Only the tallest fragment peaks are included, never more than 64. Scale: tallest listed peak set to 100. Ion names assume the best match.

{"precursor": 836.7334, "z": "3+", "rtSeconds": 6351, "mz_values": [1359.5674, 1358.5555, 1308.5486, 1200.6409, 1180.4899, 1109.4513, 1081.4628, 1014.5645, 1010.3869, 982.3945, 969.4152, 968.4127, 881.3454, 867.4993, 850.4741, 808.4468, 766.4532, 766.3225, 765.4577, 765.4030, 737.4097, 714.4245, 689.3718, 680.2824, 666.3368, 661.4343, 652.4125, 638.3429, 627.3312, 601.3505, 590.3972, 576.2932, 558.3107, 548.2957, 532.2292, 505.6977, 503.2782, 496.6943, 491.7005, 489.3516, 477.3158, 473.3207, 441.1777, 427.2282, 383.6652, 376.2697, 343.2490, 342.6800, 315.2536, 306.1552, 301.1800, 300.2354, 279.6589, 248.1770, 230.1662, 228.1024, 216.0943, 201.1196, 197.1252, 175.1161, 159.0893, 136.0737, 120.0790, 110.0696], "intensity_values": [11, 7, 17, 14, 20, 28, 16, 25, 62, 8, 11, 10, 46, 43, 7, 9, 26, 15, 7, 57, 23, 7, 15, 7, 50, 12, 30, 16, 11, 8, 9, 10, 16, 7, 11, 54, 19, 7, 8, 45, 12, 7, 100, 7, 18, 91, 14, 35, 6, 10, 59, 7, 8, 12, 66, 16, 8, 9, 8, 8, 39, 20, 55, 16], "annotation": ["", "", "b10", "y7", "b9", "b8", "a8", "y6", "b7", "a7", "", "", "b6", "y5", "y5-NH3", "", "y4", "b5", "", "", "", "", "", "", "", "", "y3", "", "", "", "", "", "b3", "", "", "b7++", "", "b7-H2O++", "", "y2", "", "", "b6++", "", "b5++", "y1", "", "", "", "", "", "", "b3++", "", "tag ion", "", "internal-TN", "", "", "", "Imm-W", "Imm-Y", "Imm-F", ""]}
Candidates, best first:
- [TMT6plex]-GRDC[Trioxidation]GDEVAQWFTNYLK[TMT6plex], highly likely
PTMs: a TMT 6/10/11-plex tag on the N-terminus, trioxidation on C4 and a TMT 6/10/11-plex tag on K17
Molecular formula: C104[13C]8H168N26[15N]2O35S
Cleavages seen: 13 of 16
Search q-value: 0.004
Protein match: Mitochondrial amidoxime reducing component 2 (Mtarc2, Q922Q1)
Organism: Mus musculus
Neutral mass: 2507.178 Da

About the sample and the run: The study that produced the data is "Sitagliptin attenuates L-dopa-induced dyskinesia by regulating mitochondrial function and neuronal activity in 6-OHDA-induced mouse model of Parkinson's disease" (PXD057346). This one is from Mus musculus. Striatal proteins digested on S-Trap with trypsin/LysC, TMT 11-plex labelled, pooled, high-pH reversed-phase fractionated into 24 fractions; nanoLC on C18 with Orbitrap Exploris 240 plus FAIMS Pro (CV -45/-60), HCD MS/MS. The sample: run type: fraction series; material: striatum; mixed conditions: vehicle + L-dopa and sitagliptin + L-dopa; fraction: fraction 03. The peptides come from proteins digested with trypsin. Spectra were recorded on Orbitrap Exploris 240 using HCD fragmentation.